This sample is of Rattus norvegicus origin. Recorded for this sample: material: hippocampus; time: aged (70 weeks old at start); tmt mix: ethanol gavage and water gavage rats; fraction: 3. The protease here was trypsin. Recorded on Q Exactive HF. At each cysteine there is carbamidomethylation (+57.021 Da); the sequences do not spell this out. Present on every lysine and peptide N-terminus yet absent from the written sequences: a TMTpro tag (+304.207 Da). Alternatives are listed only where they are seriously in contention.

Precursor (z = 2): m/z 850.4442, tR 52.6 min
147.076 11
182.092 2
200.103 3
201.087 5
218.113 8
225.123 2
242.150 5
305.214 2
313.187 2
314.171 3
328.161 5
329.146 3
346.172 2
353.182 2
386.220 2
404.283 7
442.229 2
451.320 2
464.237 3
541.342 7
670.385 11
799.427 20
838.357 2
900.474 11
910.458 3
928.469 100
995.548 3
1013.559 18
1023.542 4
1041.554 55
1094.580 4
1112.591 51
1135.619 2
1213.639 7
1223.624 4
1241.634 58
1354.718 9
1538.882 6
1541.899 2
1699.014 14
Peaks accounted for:
y1	147.076
y2-H2O	200.103
y2-NH3	201.087
y2	218.113
internal LQ	242.150
intact tag	305.214
internal LQA	313.187
internal EIA	314.171
y3-H2O	328.161
y3-NH3	329.146
y3	346.172
b1	404.283
y4-NH3	442.229
b2	541.342
b3	670.385
b4	799.427
a5	900.474
b5-H2O	910.458
b5	928.469
a6	1013.559
b6-H2O	1023.542
b6	1041.554
b7-H2O	1094.580
b7	1112.591
a8	1213.639
b8-H2O	1223.624
b8	1241.634
b9	1354.718
Sequence: VHEEEIAELQAQ [secure]
Mods: only the fixed ones
Elemental formula: C67[13C]7H119N17[15N]2O26
Backbone bonds with an ion: 11 of 11
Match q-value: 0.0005
From protein: Neurofilament light polypeptide (Nefl, P19527)
Residues: 226-237